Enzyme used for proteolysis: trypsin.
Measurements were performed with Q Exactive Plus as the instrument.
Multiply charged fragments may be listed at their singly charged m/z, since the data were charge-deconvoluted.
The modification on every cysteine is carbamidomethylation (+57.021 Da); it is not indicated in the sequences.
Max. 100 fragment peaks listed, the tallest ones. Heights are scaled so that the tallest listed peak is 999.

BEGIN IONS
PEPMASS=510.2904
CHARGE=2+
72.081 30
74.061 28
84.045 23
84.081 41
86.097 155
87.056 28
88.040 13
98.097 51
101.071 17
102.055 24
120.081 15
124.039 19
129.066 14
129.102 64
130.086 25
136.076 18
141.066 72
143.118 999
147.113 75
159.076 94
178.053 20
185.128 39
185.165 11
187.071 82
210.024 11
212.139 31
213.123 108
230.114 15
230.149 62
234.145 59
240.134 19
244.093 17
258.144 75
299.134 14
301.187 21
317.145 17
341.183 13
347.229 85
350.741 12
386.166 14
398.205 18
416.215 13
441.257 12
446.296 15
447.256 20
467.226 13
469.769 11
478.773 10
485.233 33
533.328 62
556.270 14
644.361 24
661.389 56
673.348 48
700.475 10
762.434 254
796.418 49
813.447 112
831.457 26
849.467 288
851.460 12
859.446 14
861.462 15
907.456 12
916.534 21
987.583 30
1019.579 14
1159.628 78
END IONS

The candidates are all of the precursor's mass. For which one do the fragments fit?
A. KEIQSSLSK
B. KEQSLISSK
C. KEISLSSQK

Final answer: A, KEIQSSLSK. b and y ions matched: 6 for A, 4 for B and 3 for C.

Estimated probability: 95%
Identified fragments:
m/z 84.045: immonium E-H2O
m/z 84.081: immonium K-NH3
m/z 86.097: immonium L/I
m/z 101.071: immonium Q
m/z 102.055: immonium E
m/z 129.102: y1-H2O
m/z 130.086: y1-NH3
m/z 147.113: y1
m/z 230.149: a2
m/z 234.145: y2
m/z 240.134: b2-H2O
m/z 258.144: b2
m/z 347.229: y3
m/z 416.215: int. IQSS
m/z 673.348: b6
m/z 762.434: y7
m/z 1019.579: precursor